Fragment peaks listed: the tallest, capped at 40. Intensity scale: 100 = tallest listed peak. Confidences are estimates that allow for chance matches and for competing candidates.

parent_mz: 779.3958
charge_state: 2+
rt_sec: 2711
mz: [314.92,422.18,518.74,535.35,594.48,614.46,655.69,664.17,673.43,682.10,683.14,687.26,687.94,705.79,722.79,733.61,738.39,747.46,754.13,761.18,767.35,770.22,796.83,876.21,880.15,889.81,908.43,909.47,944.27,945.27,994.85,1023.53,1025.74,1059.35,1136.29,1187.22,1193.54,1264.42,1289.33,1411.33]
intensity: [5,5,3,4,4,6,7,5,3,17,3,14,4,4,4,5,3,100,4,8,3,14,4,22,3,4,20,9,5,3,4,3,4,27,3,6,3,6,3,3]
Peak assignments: 422.18 y4; 535.35 y5; 682.10 y6; 944.27 y8; 1059.35 y9; 1187.22 y10; 687.26 y11^2+; 722.79 y12^2+; 761.18 b6; 876.21 b7; 1023.53 b8; 1136.29 b9; 1193.54 b10; 1264.42 b11; 1411.33 b12; 664.17 y6-H2O; 770.22 p-H2O^2+; 683.14 y6 iso1; 945.27 y8 iso1
Rank 1: LAWKDFDFLGAM[Oxidation]K (99%)
Calculated monoisotopic mass: 1556.7697 Da; Precursor mass error: +4.7 ppm; Matched intensity: 43%; Bonds covered: 12 of 12; Source protein: Fructokinase (C8U37_1209, A0A2T5ID84); Observed mass: 1556.777 Da; Order not shown by the fragments: none

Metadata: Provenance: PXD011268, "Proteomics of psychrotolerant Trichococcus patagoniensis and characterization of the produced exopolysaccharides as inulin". Sample from Trichococcus patagoniensis. Conditions of this sample: strain: DSM 18806T; material: cells; treatment: growth at 0 °C; extract: French press lysate, in-gel tryptic digest; fraction: gel slice d. Protease for the digest: trypsin. Fragmentation: CID; instrument: LTQ Orbitrap. Fragment masses are of low resolution, good to about 0.5 m/z.